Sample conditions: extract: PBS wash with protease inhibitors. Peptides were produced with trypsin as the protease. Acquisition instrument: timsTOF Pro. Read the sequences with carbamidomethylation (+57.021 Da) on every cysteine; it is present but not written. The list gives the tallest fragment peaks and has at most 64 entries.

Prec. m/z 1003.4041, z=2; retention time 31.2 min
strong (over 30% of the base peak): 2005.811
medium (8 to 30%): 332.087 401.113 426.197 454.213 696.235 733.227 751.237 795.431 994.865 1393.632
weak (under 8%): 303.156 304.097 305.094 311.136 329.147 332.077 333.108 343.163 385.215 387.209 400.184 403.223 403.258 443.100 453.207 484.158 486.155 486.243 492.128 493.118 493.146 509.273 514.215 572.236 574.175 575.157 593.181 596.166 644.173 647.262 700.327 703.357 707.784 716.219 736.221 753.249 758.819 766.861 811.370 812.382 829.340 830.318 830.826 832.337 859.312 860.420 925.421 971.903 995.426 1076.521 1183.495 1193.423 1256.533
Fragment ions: 509.273 y4; 703.357 y6 +GH; 696.235 b5; 859.312 b6 +Y; 2005.811 prec
Top candidate: [Formyl]-YM[Oxidation]GHYYCFHGHQFSK [doubtful, 30%] or something unlisted [leaning, 70%]
Observed mass: 2004.794 Da